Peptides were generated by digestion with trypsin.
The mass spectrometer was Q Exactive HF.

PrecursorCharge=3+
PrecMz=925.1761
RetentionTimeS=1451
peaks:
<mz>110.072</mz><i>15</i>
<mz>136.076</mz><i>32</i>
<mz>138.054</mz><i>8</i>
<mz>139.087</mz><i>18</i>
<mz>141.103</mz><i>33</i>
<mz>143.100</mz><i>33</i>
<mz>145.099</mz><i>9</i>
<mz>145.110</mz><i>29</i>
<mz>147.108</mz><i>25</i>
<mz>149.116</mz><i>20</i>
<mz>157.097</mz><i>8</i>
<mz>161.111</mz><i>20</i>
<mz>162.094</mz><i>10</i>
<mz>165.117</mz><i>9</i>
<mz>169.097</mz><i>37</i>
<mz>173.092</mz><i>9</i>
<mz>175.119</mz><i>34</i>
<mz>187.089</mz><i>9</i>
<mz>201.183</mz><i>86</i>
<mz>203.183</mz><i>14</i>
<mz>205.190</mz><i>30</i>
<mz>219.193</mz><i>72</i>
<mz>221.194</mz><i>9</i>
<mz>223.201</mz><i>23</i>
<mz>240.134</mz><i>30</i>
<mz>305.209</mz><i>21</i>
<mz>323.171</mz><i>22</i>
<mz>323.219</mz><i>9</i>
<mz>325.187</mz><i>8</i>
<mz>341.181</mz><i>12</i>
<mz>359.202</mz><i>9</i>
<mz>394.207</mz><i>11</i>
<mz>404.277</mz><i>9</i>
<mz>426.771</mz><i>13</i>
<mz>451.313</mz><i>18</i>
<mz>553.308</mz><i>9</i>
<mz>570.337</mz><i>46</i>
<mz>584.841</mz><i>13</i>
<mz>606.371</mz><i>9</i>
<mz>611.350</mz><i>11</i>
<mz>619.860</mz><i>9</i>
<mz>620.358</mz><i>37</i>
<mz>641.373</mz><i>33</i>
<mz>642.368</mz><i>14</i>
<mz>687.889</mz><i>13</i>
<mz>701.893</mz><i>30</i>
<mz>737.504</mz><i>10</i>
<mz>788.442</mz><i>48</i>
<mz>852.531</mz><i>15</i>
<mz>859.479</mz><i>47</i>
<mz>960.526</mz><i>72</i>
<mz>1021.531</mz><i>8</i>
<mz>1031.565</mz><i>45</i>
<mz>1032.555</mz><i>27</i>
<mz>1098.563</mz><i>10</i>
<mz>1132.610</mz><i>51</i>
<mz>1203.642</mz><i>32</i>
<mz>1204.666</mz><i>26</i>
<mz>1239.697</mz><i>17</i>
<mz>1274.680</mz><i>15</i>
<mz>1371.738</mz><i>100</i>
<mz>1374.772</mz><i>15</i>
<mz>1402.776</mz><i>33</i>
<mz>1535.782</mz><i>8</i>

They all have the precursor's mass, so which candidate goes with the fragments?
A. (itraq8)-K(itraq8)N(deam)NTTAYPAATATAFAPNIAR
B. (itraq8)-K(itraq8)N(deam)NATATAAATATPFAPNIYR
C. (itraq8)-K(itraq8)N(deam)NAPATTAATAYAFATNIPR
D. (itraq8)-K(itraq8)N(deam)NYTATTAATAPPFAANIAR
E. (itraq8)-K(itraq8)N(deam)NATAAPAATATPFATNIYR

A fits best. b and y ions that find a matching peak: 19 for A, 4 for B, 4 for C, 8 for D and 4 for E.

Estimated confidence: almost certain, 98%
Labelled peaks: 136.076 is imm(Y), 141.103 is int(PA-CO), 145.099 is int(TA-CO), 169.097 is int(PA), 173.092 is int(TA), 175.119 is y1, 240.134 is int(PAA), 325.187 is int(PNI), 341.181 is int(PAAT), 426.771 is b2^2, 553.308 is y5-NH3, 570.337 is y5, 584.841 is b5^2, 611.350 is b6-H2O^2, 620.358 is b6^2, 641.373 is y6, 701.893 is b7^2, 737.504 is b1, 788.442 is y7, 852.531 is b2, 859.479 is y8, 960.526 is y9, 1031.565 is y10, 1132.610 is y11, 1203.642 is y12, 1239.697 is b6, 1274.680 is y13, 1371.738 is y14, 1402.776 is b7